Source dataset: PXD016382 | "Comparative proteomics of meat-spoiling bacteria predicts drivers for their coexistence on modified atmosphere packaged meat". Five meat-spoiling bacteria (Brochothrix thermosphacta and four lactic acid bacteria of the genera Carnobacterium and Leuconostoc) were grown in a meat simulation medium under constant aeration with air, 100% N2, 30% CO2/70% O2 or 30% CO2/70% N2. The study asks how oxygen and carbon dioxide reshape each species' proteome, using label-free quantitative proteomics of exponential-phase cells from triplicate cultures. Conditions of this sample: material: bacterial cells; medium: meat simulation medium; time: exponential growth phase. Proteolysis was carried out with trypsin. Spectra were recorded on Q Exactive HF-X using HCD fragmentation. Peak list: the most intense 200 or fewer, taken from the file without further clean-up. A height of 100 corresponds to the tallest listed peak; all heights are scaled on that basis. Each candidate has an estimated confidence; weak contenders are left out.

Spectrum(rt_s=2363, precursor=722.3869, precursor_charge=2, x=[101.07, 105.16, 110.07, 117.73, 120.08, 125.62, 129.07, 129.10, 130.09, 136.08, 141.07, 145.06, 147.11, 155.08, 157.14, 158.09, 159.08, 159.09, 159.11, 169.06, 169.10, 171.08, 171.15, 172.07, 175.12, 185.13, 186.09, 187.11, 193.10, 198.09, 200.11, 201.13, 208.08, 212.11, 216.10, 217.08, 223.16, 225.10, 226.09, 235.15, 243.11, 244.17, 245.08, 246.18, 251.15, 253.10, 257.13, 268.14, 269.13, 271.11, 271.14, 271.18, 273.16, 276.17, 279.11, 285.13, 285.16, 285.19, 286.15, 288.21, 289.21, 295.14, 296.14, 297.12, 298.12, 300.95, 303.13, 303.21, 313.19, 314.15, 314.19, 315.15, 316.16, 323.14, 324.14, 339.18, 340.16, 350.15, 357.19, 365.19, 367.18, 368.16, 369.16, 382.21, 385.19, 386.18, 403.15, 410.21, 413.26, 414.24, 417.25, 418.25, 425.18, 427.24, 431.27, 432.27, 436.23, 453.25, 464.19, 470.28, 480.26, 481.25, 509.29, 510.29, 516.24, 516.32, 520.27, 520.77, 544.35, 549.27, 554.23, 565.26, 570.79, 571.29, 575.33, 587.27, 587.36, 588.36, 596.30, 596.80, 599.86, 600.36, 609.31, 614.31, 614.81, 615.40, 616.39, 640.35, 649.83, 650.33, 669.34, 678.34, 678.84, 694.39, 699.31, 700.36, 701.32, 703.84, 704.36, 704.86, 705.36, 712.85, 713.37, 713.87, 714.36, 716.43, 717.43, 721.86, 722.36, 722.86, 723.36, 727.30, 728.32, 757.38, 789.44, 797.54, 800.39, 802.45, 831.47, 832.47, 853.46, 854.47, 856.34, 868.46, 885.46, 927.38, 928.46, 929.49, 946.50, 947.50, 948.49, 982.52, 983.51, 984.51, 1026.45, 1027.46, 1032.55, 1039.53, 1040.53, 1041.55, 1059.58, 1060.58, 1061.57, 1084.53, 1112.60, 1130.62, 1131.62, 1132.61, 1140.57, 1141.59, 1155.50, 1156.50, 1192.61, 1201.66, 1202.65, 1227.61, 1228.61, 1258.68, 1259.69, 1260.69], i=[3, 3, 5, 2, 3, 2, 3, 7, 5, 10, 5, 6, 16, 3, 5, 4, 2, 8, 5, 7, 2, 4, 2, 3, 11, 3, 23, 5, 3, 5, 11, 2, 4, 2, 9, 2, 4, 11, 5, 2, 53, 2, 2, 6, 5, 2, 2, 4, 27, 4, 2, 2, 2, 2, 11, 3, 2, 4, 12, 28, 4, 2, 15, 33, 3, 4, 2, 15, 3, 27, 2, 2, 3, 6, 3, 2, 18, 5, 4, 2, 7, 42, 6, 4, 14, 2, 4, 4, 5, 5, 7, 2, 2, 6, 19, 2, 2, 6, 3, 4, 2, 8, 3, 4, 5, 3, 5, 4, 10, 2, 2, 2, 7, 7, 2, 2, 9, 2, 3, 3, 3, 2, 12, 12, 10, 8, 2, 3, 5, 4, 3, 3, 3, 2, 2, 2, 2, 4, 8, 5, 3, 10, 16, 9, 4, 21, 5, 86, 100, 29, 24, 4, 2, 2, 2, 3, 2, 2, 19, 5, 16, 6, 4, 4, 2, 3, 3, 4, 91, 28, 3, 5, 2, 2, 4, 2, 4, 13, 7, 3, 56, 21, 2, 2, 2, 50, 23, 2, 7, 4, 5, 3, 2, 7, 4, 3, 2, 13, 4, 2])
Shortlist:
  ANGAAIDDTAIQGVK [98%]
Mods: none; Molecular formula: C60H102N18O23; Precursor mass error: +15.7 ppm; Bonds covered: 11 of 14; Order not fixed by the main ion series: A1-N2, D8-A10
Peak assignments:
mz,ion
147.11,y1
246.18,y2
303.21,y3
431.27,y4
544.35,y5
831.47,y8
946.50,y9
1059.58,y10
1130.62,y11
1201.66,y12
1258.68,y13
186.09,b2
243.11,b3
314.15,b4
385.19,b5
129.10,y1-H2O
130.09,y1-NH3
285.19,y3-H2O
413.26,y4-H2O
414.24,y4-NH3
1112.60,y11-H2O
169.06,b2-NH3
225.10,b3-H2O
226.09,b3-NH3
296.14,b4-H2O
297.12,b4-NH3
367.18,b5-H2O
368.16,b5-NH3
480.26,b6-H2O
481.25,b6-NH3
158.09,a2
286.15,a4
357.19,a5
129.07,internal GA
157.14,internal AI-CO
172.07,internal NG
185.13,internal AI
200.11,internal GAA
217.08,internal DT
285.16,internal QGV
313.19,internal AIQ
403.15,internal DDTA
101.07,Imm-Q
298.12,b4-NH3 13C
315.15,b4 13C
369.16,b5-NH3 13C
432.27,y4 13C
832.47,y8 13C
947.50,y9 13C
1060.58,y10 13C
1131.62,y11 13C
1202.65,y12 13C
1259.69,y13 13C
1260.69,y13 13C2